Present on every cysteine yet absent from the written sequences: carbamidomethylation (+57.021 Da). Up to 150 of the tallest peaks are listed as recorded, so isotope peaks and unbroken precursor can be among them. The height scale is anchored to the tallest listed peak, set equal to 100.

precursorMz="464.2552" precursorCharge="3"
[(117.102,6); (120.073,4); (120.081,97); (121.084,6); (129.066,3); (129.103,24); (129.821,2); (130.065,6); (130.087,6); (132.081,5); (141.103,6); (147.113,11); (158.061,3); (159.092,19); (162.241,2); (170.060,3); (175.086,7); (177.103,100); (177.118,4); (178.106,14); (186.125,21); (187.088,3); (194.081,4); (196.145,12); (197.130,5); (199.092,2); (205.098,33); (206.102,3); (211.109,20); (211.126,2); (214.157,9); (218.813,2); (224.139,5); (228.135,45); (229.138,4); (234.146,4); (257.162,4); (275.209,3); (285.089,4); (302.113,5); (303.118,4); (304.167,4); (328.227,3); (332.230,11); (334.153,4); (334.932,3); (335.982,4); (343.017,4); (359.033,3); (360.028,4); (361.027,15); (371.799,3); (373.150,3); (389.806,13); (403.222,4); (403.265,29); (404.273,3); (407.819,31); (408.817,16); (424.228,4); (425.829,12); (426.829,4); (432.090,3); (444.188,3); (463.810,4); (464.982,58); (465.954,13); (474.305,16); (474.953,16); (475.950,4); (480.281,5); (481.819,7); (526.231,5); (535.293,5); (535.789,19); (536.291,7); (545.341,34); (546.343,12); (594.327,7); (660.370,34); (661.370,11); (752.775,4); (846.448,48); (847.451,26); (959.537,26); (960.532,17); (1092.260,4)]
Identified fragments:
| m/z | ion |
|---|---|
| 147.113 | y1 +K |
| 275.209 | y2 +K |
| 332.230 | y3 +G |
| 403.265 | y4 +A |
| 474.305 | y5 +A |
| 545.341 | y6 +A |
| 660.370 | y7 +D |
| 846.448 | y8 +W |
| 959.537 | y9 +I |
| 205.098 | b2 +GF |
| 304.167 | b3 +V |
| 129.103 | y1-H2O |
| 130.087 | y1-NH3 |
| 535.293 | y10-H2O 2+ |
| 535.789 | y10-NH3 2+ |
| 187.088 | b2-H2O |
| 177.103 | a2 |
| 129.066 | int AG |
| 186.125 | int GK |
| 228.135 | int VQ |
| 257.162 | int AGK |
| 302.113 | int WD |
| 373.150 | int WDA |
| 444.188 | int WDAA |
| 120.081 | F immonium |
| 159.092 | W immonium |
| 121.084 | F immonium M+1 |
| 178.106 | a2 M+1 |
| 206.102 | b2 M+1 |
| 229.138 | int VQ M+1 |
| 404.273 | y4 M+1 |
| 536.291 | y10-NH3 2+ M+1 |
| 546.343 | y6 M+1 |
| 661.370 | y7 M+1 |
| 847.451 | y8 M+1 |
| 960.532 | y9 M+1 |
Best hit: GFVQIWDAAAGKK
Est. probability: 99%
Precursor error: +2.4 ppm | From protein: Fizzy-related protein homolog (FZR1, Q9UM11) | Taxon: Homo sapiens | Measured neutral mass: 1389.744 Da | Stretches of unproven order: G1-F2

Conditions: Organism: Homo sapiens. For digestion, trypsin was used. Spectra were acquired by HCD fragmentation.